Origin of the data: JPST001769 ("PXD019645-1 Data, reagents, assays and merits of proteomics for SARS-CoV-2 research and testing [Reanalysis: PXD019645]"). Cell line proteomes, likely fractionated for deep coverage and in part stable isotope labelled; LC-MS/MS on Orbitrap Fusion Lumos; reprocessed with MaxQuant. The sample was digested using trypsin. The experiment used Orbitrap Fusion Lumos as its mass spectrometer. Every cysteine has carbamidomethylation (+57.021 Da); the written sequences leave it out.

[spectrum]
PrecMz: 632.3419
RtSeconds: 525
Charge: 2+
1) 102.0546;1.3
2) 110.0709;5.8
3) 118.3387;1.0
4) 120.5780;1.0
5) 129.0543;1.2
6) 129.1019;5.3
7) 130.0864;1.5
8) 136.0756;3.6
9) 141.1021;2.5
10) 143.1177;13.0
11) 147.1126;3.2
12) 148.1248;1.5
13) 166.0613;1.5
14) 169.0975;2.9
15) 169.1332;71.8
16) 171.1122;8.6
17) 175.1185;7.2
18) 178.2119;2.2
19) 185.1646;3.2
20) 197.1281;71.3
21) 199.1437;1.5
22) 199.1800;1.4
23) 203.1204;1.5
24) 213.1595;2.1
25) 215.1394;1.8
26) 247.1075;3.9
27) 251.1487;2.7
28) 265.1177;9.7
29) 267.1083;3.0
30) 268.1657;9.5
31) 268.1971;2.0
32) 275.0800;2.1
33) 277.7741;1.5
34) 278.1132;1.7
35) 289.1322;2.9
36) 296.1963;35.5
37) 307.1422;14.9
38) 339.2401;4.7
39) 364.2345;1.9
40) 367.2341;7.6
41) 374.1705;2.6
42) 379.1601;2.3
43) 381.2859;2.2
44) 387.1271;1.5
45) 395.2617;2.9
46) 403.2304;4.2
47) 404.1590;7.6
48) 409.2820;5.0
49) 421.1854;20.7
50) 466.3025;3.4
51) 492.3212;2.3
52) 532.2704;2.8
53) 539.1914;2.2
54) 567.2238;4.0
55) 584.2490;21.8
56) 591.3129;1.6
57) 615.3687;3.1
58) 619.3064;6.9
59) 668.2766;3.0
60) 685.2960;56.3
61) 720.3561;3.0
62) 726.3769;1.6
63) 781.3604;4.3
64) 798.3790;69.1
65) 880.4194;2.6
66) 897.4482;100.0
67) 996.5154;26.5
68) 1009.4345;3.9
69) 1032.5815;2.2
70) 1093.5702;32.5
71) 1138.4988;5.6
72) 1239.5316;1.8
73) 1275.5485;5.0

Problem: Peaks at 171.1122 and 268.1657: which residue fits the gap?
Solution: The peaks are 97.0535 apart, matching proline (P) with residue mass 97.0528.

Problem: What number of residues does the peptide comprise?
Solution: 11 residues.

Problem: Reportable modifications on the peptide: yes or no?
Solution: None.

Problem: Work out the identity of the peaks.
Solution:
| m/z | ion |
|---|---|
| 147.1126 | y1 |
| 307.1422 | y2 |
| 421.1854 | y3 |
| 584.2490 | y4 |
| 685.2960 | y5 |
| 798.3790 | y6 |
| 897.4482 | y7 |
| 996.5154 | y8 |
| 1093.5702 | y9 |
| 171.1122 | b2 |
| 268.1657 | b3 |
| 367.2341 | b4 |
| 466.3025 | b5 |
| 129.1019 | y1-H2O |
| 130.0864 | y1-NH3 |
| 289.1322 | y2-H2O |
| 404.1590 | y3-NH3 |
| 567.2238 | y4-NH3 |
| 781.3604 | y6-NH3 |
| 880.4194 | y7-NH3 |
| 143.1177 | a2 |
| 339.2401 | a4 |
| 141.1021 | internal-AP-CO |
| 169.0975 | internal-AP |
| 169.1332 | internal-PV-CO |
| 185.1646 | internal-VI-CO |
| 197.1281 | internal-PV |
| 199.1437 | internal-VV |
| 213.1595 | internal-VI |
| 215.1394 | internal-IT |
| 247.1075 | internal-TY-H2O |
| 265.1177 | internal-TY |
| 275.0800 | internal-NC |
| 278.1132 | internal-YN |
| 296.1963 | internal-PVV |
| 379.1601 | internal-TYN |
| 409.2820 | internal-PVVI |
| 539.1914 | internal-TYNC |
| 136.0756 | immonium Y |

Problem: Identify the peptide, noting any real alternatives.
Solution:
#1 VAPVVITYNCK (very strong, 99%)

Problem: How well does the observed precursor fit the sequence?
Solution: m/z calculated: 632.3419. Resulting error: 0.0 ppm.

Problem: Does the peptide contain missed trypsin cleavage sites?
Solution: Zero missed sites.

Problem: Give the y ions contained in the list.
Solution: y1, y2, y3, y4, y5, y6, y7, y8 and y9.